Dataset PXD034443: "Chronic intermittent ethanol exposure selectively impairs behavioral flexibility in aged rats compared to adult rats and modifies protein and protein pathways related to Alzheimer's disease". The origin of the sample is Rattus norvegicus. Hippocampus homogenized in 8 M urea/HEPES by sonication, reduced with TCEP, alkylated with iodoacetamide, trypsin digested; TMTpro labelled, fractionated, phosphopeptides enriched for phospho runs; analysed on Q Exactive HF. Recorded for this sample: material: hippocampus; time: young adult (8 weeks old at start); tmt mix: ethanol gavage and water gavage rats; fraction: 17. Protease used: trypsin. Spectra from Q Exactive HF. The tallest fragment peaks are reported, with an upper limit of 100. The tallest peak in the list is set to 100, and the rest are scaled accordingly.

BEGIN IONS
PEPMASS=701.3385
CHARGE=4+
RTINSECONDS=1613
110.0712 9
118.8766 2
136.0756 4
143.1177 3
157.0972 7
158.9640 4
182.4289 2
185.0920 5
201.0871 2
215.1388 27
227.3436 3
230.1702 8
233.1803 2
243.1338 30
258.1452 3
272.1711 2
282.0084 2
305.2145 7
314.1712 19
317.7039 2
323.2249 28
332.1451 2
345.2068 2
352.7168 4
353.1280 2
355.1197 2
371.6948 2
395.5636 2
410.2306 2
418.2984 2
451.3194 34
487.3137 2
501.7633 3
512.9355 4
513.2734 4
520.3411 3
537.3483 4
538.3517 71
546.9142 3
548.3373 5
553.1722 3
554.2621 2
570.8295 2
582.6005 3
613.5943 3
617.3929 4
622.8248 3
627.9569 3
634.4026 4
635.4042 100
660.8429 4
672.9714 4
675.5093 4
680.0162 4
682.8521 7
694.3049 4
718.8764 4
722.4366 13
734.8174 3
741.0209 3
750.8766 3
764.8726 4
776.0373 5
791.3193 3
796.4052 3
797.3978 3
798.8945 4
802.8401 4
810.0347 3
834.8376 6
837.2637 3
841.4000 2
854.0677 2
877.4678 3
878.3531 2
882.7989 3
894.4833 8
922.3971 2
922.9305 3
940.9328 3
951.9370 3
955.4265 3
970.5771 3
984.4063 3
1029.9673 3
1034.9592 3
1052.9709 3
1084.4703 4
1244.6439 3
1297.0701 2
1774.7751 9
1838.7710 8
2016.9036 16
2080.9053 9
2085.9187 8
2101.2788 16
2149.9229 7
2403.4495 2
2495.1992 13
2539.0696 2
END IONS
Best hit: [+304.2071]-LEAVSHTSDM[+15.9949]HC[+57.0215]GYGDSPSK[+304.2071]
How sure: secure
Mods: a TMTpro tag on the N-terminus, oxidation on M10, carbamidomethylation on C12 and a TMTpro tag on K20 | Chemical formula: C105[13C]14H186N28[15N]4O41S2 | Calculated monoisotopic mass: 2801.3246 Da | Precursor error: +0.1 ppm | Bonds covered: 9 of 19 | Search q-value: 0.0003 | Protein match: Adenylyl cyclase-associated protein 1 (Cap1, Q08163) | Location: 18-37 | Taxon: Rattus norvegicus | Observed mass: 2801.325 Da
Ion assignments: y1 +K[+304.2071] (451.3194), y2 +S (538.3517), y3 +P (635.4042), y4 +S (722.4366), y6 +GD (894.4833), b1 +[+304.2071]-L (418.2984), b9 (1244.6439), b9^2 (622.8248), b11^2 +M[+15.9949]H (764.8726), b13^3 +C[+57.0215]G (582.6005), b16 +YGD (2080.9053), b16^3 (694.3049), b17^2 +S (1084.4703), y2-18 (520.3411), y3-18 (617.3929), y4-18^2 (352.7168), y5-18^2 (410.2306), y14-18^2 (922.3971), b16-64 (2016.9036), b17-18 (2149.9229), int(SP-28) (157.0972), int(SP) (185.0920), int(EA) (201.0871), int(AVS) (258.1452), int(HC[+57.0215]G) (355.1197), immonium H (110.0712), immonium Y (136.0756), cleaved tag (305.2145)